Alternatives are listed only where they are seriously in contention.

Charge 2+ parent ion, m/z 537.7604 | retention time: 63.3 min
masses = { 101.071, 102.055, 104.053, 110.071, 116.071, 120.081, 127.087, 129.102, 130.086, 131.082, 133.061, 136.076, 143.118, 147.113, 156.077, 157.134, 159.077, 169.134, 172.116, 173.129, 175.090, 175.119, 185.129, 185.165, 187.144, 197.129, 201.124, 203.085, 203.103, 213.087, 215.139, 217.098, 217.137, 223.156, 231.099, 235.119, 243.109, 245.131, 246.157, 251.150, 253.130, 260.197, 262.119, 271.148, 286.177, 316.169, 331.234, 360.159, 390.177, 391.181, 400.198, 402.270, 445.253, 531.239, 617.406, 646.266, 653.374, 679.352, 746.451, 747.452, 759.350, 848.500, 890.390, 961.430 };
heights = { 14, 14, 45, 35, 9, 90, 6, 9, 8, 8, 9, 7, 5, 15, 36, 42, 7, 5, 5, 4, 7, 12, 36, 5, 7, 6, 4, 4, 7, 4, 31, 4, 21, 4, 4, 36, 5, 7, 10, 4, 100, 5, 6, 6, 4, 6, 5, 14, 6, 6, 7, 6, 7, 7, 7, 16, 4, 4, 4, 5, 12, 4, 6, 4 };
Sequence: LAMLDMFPH - 0.99
Modified residues: none
Chemical formula: C49H75N11O12S2
Calculated mass: 1073.5038 Da
Share of listed intensity explained: 63%
Backbone bonds with an ion: 8 of 8
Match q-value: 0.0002
What each peak is: y(1) at 156.077 | y(2) at 253.130 | y(3) at 400.198 | y(4) at 531.239 | y(5) at 646.266 | y(6) at 759.350 | y(7) at 890.390 | y(8) at 961.430 | b(2) at 185.129 | b(3) at 316.169 | y(2)-H2O at 235.119 | a(2) at 157.134 | int. AM-CO at 175.090 | int. AM at 203.085 | int. ML-CO at 217.137 | int. ML at 245.131 | int. MLD at 360.159 | immonium M at 104.053 | immonium H at 110.071 | immonium F at 120.081

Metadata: The proteins had been digested by trypsin. Precursor fragmentation: HCD.